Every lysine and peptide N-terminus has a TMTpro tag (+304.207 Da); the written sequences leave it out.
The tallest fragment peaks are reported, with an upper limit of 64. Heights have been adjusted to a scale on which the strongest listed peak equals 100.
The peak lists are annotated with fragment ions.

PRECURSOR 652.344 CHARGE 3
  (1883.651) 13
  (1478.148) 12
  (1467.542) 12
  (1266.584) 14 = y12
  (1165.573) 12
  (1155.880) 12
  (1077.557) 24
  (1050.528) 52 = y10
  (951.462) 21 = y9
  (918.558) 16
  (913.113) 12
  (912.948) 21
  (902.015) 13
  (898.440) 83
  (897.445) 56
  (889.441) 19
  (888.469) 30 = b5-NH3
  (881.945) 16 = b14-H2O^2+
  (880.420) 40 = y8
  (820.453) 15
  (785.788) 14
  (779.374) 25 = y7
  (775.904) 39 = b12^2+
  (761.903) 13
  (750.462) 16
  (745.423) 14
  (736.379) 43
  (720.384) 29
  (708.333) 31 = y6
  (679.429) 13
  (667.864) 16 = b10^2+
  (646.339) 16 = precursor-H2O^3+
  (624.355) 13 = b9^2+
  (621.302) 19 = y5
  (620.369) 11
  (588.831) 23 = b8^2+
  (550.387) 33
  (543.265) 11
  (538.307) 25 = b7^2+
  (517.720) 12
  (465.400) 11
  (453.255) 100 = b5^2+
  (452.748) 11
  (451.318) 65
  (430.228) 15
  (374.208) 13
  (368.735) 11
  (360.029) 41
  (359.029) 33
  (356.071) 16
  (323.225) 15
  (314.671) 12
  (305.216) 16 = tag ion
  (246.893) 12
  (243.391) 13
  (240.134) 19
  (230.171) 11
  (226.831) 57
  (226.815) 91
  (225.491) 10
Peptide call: IRDTDVATASSEMVR, 99%
Mods: only the fixed ones; Calculated mass: 1954.0114 Da; Matched intensity: 33%; Backbone bonds with an ion: 8 of 14; Taxon: Bdellovibrio bacteriovorus; Observed mass: 1954.010 Da; Residues the ladder does not order: I1-D3, T4-D5, S11-E12, M13-R15

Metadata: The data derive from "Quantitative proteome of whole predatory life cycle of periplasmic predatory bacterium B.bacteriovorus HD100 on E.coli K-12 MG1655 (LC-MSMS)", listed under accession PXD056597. Species: Bdellovibrio bacteriovorus HD100. Experimental condition: strain: HD100 and K-12 MG1655; material: cell pellet; genotype: wild type; medium: Ca/HEPES buffer. The sample was digested using trypsin. Acquired on Orbitrap Fusion Lumos.